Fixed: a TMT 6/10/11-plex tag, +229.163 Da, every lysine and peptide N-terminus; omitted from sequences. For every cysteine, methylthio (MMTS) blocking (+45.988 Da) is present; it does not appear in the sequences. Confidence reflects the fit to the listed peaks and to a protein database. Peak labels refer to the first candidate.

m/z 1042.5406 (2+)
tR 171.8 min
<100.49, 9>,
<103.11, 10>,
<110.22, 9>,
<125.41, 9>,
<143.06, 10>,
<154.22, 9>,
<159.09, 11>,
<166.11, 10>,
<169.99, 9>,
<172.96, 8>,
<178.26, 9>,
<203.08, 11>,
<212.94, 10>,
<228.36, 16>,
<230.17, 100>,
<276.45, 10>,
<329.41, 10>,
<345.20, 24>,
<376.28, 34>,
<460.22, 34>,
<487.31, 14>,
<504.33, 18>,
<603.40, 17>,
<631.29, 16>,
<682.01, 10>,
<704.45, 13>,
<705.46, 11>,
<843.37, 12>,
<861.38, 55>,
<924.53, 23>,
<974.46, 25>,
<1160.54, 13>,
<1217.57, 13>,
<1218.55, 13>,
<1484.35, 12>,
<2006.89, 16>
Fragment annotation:
y1: 376.28
y2: 504.33
y3: 603.40
y4: 704.45
y6: 924.53
b1: 345.20
b2: 460.22
b4: 631.29
b6: 861.38
b7: 974.46
b8: 1160.54
b9: 1217.57
y2-17: 487.31
b6-18: 843.37
imm W: 159.09
intact tag: 230.17
Suggested sequence: DDGNTEIWGYTVQK
Estimated confidence: secure
PTMs: only the fixed ones
Chemical formula: C87[13C]8H144N20[15N]2O30
Calculated mass: 2083.0628 Da
Share of listed intensity explained: 67%
Cleavages seen: 11 of 13
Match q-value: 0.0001
From protein: Myosin-binding protein C, cardiac-type (MYBPC3, A0A5F9D9Z5)
Location: 1067-1080
Neutral mass: 2083.067 Da
Order not shown by the fragments: G3-N4, T5-E6

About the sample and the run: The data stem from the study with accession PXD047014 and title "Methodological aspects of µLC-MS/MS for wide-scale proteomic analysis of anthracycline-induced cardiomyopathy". Organism: Oryctolagus cuniculus. Conditions of this sample: strain: New Zealand White; material: left ventricular myocardium; tmt channels: daunorubicin-treated and saline control, 3 animals each. For digestion, trypsin was used. Instrument = Q Exactive; fragmentation = HCD.